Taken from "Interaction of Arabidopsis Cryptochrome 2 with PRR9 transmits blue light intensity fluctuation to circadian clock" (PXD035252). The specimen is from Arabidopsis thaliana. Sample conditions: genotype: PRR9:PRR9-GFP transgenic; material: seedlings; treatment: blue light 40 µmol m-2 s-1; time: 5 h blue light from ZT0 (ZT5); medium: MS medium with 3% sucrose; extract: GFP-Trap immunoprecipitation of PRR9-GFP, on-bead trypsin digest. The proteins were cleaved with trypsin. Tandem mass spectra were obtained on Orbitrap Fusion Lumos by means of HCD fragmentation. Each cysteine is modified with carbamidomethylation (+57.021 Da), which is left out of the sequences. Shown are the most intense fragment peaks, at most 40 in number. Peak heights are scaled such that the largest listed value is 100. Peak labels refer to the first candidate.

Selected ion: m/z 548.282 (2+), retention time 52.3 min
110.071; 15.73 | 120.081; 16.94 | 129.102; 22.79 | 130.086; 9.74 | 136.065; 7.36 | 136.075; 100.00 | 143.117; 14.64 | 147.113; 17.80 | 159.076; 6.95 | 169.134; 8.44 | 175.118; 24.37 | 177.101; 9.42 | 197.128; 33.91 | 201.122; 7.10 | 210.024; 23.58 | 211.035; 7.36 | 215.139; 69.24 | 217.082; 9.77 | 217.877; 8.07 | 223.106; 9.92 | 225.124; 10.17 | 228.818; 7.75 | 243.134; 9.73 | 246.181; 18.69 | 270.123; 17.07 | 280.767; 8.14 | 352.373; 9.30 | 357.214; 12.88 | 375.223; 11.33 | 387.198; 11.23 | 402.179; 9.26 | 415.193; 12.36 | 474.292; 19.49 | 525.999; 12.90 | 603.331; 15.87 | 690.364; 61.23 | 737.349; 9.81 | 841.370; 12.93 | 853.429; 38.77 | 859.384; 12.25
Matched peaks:
  147.113 y1
  246.181 y2
  375.223 y3
  474.292 y4
  603.331 y5
  690.364 y6
  853.429 y7
  243.134 b2
  129.102 y1-H2O
  130.086 y1-NH3
  357.214 y3-H2O
  225.124 b2-H2O
  215.139 a2
  217.082 internal SE
  136.075 immonium Y
ID: ELYSEVEVK
Match probability: 99%
Elemental formula: C49H78N10O18
Intensity explained: 57%
Cleavages seen: 7 of 8
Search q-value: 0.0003